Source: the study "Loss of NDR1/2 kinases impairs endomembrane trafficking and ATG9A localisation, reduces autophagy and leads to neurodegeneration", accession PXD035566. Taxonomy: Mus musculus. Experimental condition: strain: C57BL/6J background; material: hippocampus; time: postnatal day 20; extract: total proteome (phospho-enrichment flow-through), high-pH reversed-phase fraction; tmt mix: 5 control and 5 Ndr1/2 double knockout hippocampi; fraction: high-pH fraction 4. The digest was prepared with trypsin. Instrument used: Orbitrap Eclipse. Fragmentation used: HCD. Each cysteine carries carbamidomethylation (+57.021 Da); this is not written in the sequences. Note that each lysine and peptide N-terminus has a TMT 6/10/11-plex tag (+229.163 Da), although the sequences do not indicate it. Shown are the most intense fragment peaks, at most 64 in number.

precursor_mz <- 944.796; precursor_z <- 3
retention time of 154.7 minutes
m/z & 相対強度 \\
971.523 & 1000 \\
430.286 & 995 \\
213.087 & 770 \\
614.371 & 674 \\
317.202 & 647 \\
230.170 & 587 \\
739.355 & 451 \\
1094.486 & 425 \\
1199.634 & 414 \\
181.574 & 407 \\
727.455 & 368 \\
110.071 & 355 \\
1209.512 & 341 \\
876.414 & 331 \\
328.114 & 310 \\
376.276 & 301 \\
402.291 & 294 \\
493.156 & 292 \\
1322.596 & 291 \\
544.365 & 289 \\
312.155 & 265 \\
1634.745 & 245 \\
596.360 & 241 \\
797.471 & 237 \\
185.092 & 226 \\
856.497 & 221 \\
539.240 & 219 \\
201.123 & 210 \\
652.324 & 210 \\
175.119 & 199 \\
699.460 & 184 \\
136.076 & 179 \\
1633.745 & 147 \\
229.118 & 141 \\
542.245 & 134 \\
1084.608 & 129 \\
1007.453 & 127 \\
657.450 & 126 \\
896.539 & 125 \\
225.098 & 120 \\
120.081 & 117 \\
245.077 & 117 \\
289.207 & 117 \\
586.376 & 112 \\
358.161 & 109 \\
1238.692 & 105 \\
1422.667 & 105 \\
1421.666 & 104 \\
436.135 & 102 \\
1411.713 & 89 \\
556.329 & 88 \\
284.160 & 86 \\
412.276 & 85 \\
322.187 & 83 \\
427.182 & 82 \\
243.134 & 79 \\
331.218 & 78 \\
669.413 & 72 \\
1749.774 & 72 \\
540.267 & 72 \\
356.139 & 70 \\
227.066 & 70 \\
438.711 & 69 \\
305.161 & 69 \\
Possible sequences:
#1 SLPSLEDIDPDVLDSMHSLGCFR, 99%
Monoisotopic mass: 2831.3673 Da | Intensity explained: 83% | Species: Mus musculus | Residues whose order the peaks leave open: P3-S4, P10-D11, G20-C21
Annotated peaks:
110.071,imm. H
120.081,imm. F
175.119,y1
185.092,int PS
201.123,int SL
213.087,int DP
225.098,int HS
227.066,int ED-H2O
229.118,int DI
230.170,cleaved tag
243.134,int LE
245.077,int ED
289.207,a1
305.161,y2-NH3
312.155,int PDV
317.202,b1
322.187,y2
328.114,int DPD
356.139,int SMH
358.161,int LED
402.291,a2
412.276,b2-H2O
427.182,int DPDV
430.286,b2
438.711,y7++
539.240,y4
540.267,int PDVLD
542.245,int PSLED
586.376,a4
596.360,b4-H2O
614.371,b4
652.324,y5
699.460,a5
727.455,b5
739.355,y6
856.497,b6
876.414,y7
971.523,b7
1007.453,y8
1084.608,b8
1094.486,y9
1199.634,b9
1209.512,y10
1322.596,y11
1411.713,b11
1421.666,y12
1422.667,y12 13C
1633.745,y14
1634.745,y14 13C